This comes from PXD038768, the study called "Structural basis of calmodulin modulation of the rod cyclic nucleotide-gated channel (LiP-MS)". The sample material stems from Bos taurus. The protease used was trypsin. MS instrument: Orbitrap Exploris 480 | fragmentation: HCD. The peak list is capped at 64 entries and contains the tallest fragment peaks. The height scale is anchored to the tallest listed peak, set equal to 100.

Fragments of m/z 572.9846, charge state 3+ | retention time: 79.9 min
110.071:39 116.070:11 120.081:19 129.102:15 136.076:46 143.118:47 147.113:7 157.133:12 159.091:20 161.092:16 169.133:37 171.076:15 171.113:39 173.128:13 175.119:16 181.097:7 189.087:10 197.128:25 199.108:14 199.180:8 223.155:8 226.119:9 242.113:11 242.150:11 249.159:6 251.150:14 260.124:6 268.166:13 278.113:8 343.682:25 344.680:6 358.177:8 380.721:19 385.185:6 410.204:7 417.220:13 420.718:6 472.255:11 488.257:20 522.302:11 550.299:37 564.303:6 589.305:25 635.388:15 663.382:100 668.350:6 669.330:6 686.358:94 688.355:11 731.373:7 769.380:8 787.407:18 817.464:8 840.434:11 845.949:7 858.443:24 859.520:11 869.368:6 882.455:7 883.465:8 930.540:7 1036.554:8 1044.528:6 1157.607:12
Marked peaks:
- imm(H), 110.071
- internal-PV-CO, 169.133
- y1, 175.119
- internal-TP-H2O, 181.097
- internal-PV, 197.128
- internal-TP, 199.108
- a2, 223.155
- b2, 251.150
- internal-PVA, 268.166
- y7++, 343.682
- b7++, 380.721
- y4, 417.220
- y9-H2O++, 420.718
- y5, 488.257
- a5, 522.302
- b5, 550.299
- y6, 589.305
- a6, 635.388
- b6, 663.382
- y7-H2O, 668.350
- y7-NH3, 669.330
- y7, 686.358
- y8, 787.407
- y9-H2O, 840.434
- y9, 858.443
- b9, 930.540
- y11-H2O, 1036.554
Best match: HLEGLLPVATPTAGGQR
Confidence in the match: 0.99
Calculated mass: 1715.9319 Da | Error: +0.1 ppm | Bond coverage: 11 of 16 | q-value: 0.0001 | Source protein: Solute carrier family 38 member 3 (SLC38A3, A0AAA9SJW7) | Organism: Bos taurus | Observed mass: 1715.932 Da | Residues whose order the peaks leave open: H1-L2, E3-L5, G14-Q16
Probable co-eluting peptide: AVALQNPQAHVIENLHAAAYR (4+, m/z 572.31): b2 171.113, b3 242.150, y6 688.355, y9 1044.528, y10 1157.607